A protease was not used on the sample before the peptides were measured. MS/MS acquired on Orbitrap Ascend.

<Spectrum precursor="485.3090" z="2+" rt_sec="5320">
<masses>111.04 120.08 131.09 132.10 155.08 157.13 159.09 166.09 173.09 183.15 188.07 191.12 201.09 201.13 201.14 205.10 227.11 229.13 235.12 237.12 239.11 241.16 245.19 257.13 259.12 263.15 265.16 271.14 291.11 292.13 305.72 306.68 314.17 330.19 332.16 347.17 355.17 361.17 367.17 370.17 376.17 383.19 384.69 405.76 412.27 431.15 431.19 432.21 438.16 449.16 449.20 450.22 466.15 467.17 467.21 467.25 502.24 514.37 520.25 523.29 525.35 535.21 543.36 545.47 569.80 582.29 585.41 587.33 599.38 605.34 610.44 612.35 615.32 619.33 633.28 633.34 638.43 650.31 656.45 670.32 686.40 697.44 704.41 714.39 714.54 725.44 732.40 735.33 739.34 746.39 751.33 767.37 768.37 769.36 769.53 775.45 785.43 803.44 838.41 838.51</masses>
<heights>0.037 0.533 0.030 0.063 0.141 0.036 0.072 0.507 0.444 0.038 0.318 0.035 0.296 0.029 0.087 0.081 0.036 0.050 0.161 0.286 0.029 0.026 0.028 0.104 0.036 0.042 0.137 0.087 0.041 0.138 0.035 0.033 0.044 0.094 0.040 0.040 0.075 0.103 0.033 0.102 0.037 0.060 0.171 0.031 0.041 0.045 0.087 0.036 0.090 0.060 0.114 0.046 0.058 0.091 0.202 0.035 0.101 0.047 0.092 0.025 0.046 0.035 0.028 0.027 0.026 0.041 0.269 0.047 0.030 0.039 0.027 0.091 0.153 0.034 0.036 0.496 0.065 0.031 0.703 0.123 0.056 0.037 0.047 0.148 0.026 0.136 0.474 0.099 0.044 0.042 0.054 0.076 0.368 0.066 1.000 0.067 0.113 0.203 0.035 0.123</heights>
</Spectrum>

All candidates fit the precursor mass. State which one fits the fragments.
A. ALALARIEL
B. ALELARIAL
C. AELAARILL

AELAARILL, candidate C. Looking at matched b and y ions, we get 2 for A, 5 for B and 12 for C.

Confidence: secure, 99%
Matched peaks:
ion	m/z
y1	132.10
a2	173.09
b2	201.09
y2	245.19
b6^2	306.68
b3	314.17
LAAR internal	412.27
y4	514.37
y5	585.41
b6	612.35
y6	656.45
a7	697.44
b7	725.44
y7	769.53
b8	838.51